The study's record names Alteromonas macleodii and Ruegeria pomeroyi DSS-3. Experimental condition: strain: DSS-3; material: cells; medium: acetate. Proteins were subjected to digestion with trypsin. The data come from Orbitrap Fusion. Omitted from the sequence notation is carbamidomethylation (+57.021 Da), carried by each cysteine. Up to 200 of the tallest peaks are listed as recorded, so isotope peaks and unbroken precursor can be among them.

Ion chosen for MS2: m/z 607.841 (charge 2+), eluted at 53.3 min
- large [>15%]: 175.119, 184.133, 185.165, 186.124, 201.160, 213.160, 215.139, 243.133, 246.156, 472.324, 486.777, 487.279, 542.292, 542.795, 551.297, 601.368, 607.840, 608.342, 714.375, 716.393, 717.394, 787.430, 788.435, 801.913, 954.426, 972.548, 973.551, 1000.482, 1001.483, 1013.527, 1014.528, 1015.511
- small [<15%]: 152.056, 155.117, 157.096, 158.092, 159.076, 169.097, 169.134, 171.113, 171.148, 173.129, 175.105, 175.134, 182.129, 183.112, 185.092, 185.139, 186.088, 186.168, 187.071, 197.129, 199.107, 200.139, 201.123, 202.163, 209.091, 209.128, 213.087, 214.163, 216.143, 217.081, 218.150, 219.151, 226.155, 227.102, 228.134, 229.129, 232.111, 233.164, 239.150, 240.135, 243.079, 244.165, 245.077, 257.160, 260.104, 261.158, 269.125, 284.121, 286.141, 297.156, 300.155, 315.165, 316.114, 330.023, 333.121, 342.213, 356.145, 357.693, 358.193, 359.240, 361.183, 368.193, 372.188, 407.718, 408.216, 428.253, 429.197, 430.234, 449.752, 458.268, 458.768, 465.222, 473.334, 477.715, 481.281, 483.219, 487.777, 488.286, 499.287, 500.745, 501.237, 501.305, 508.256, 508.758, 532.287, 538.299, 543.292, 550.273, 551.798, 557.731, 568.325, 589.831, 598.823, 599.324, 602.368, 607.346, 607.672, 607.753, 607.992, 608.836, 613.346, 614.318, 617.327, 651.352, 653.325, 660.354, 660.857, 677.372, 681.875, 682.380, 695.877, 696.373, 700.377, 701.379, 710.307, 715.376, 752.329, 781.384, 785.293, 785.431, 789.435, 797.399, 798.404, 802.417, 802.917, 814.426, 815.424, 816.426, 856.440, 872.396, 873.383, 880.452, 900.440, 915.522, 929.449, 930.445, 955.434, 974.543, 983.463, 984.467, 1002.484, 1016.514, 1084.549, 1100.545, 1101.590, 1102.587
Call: IEGKADELIAR
Probability: 99%
Modified residues: none
Chemical formula: C52H91N15O18
Explained intensity: 57%
Bond coverage: 10 of 10
Protein: Ferric iron ABC transporter, periplasmic ferric iron-binding protein (SPO3287, Q5LNC5)
Residues: 66-76
Assigned peaks: 787.430: y7, 972.548: y9, 486.777: y9^2+, 186.124: int GK, 716.393: y6, 215.139: a2, 607.840: precursor^2+, 788.435: y7 iso1, 542.292: y10-H2O^2+, 175.119: y1, 601.368: y5, 973.551: y9 iso1, 608.342: precursor^2+ iso1, 243.133: b2, 551.297: y10^2+, 246.156: y2, 487.279: y9^2+ iso1, 542.795: y10-H2O^2+ iso1, 472.324: y4, 717.394: y6 iso1, 1101.590: y10, 359.240: y3, 458.268: y8^2+, 551.798: y10^2+ iso1, 297.156: int EGK-H2O, 915.522: y8, 602.368: y5 iso1, 300.155: b3, 1102.587: y10 iso1, 187.071: int EG, 543.292: y10-H2O^2+ iso2, 315.165: int EGK, 229.129: y2-NH3, 159.076: int EG-CO, 614.318: b6, 429.197: int ADEL, 158.092: y1-NH3, 449.752: y8-NH3^2+, 789.435: y7 iso2, 372.188: int GKAD, 257.160: int GKA, 428.253: b4, 856.440: b8, 342.213: y3-NH3, 458.768: y8^2+ iso1, 217.081: int DE-CO, 216.143: a2 iso1, 499.287: b5, 316.114: int ADE, 481.281: b5-H2O, 487.777: y9^2+ iso2, 200.139: int KA, 245.077: int DE
Probable second peptide in the scan: LVADNSFYRK [z=2] - 213.160: b2, 613.346: y4, 700.377: y5, 929.449: y7, 1000.482: y8